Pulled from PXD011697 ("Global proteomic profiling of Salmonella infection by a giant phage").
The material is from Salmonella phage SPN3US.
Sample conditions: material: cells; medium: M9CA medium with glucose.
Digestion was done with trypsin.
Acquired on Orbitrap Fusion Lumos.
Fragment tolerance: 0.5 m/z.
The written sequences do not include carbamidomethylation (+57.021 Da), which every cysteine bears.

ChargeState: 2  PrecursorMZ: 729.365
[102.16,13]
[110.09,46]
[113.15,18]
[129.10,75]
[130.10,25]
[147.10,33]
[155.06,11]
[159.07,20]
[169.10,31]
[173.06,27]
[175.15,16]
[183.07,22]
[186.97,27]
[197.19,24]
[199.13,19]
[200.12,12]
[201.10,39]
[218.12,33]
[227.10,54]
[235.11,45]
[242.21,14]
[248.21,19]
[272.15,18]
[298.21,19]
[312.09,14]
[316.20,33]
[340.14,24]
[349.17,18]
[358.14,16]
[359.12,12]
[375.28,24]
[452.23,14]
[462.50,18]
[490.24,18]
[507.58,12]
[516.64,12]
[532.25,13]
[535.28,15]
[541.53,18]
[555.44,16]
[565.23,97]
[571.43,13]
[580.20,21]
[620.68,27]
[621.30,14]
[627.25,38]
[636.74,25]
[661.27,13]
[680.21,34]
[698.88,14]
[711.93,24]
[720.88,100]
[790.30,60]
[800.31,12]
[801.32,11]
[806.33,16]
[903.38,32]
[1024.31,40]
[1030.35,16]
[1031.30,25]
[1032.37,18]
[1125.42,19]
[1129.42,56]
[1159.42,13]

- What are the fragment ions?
  147.10 -> y1 +K; 218.12 -> y2 +A; 349.17 -> y3 +M; 535.28 -> y4 +W; 800.31 -> y6 +HQ; 1030.35 -> y8 +DD; 680.21 -> y11^2+ +SLK; 186.97 -> b2 +VS; 555.44 -> b9^2+; 129.10 -> y1-H2O; 169.10 -> b2-H2O; 272.15 -> a3; 110.09 -> imm H

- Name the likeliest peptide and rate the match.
  #1 VSLKDDHQWMAK (confidence 0.99)

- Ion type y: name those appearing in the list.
  y1, y2, y3, y4, y6, y8 and y11.

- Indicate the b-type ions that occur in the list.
  b2 and b9.

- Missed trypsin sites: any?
  Yes, 1: after K4.